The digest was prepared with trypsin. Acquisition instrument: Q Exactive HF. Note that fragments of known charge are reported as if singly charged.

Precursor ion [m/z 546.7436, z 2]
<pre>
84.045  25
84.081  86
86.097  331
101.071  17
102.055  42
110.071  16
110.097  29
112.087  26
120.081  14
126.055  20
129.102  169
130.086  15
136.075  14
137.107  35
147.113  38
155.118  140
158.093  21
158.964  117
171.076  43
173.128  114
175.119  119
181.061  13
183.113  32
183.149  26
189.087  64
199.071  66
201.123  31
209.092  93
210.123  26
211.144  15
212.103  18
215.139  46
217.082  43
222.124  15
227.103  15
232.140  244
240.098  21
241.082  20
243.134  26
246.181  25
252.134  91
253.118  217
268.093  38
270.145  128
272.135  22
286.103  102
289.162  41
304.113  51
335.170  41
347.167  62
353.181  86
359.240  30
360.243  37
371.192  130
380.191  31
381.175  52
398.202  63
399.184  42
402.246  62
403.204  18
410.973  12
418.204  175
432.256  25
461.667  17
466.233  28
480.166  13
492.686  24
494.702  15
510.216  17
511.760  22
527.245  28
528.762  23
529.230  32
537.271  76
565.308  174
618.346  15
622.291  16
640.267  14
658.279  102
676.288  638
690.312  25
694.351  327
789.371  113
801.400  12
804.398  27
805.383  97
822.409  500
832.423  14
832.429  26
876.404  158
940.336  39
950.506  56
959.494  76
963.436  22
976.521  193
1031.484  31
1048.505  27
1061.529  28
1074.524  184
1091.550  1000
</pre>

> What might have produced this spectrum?
ESSIEEAN(deam)GR
Probability: 99%
Competing matches: none

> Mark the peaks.
84.045,Imm-E-H2O
86.097,Imm-L/I
102.055,a1
112.087,Imm-R-NH3
158.093,y1-NH3
175.119,y1
189.087,a2
199.071,b2-H2O
217.082,b2
232.140,y2
286.103,b3-H2O
304.113,b3
347.167,y3
399.184,b4-H2O
418.204,y4
658.279,y6-H2O
676.288,y6
789.371,y7
876.404,y8
963.436,y9

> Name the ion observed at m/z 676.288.
m/z 676.288 = y6; the last 6 residues (EEANGR), charge 1+.

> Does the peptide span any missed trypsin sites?
None were missed.

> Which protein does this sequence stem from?
Poly(R)-hydroxyalkanoic acid synthase (phbC, A0A2K5APY0), residues 454 to 463.